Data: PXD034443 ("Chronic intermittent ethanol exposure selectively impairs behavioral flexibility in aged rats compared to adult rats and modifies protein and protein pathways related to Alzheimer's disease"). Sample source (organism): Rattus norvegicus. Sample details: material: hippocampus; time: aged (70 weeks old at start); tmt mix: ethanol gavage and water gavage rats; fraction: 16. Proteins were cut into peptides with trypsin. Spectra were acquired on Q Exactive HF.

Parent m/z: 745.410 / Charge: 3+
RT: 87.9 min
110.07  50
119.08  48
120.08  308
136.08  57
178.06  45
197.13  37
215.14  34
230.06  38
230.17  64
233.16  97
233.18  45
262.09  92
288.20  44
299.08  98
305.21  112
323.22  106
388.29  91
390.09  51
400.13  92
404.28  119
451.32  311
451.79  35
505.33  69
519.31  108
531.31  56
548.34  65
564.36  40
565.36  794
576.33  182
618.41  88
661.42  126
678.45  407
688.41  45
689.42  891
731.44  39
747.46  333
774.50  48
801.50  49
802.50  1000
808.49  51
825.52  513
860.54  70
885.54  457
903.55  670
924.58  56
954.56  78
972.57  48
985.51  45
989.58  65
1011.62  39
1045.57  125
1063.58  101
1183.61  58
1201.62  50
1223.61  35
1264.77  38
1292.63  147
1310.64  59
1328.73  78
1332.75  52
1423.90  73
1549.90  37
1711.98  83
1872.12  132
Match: [TMTpro]-VDGLLTC[Carbamidomethyl]C[Carbamidomethyl]SVFINK[TMTpro], 0.99
Explained intensity: 73%; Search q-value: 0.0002; Taxon: Rattus norvegicus; Observed mass: 2233.208 Da; Order not shown by the fragments: none
Annotated peaks:
ion	m/z
immonium F	120.08
LT-H2O internal	197.13
LT internal	215.14
TC[Carbamidomethyl] internal	262.09
cleaved tag	305.21
b1	404.28
y1	451.32
b2	519.31
a3	548.34
y2	565.36
b3	576.33
y3-NH3	661.42
y3	678.45
b4	689.42
a5	774.50
b5	802.50
y4-NH3	808.49
y4	825.52
b6-H2O	885.54
b6	903.55
y5	924.58
y6	1011.62
b7-H2O	1045.57
b7	1063.58
b8	1223.61
b9-H2O	1292.63
b9	1310.64